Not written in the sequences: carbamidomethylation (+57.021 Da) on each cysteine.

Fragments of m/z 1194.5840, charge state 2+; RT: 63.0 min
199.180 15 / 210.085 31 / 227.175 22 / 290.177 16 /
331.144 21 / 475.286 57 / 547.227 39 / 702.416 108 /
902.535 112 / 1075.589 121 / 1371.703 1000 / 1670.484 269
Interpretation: LIDTCGLEDPEAGDTVNLGALSK - 0.60; else other - 0.40
Explained peaks:
mz,ion
199.180,a2
227.175,b2
331.144,internal-CGL
475.286,y5
702.416,y7
902.535,y9
1371.703,y14

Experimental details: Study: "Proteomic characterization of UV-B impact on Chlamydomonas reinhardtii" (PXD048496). The material is from Chlamydomonas reinhardtii. Conditions of this sample: material: cells, membrane-enriched pellet; treatment: control (UV-B blocked); time: 16 h; medium: High Salt Medium. Cleaved with trypsin. MS instrument: Q Exactive HF.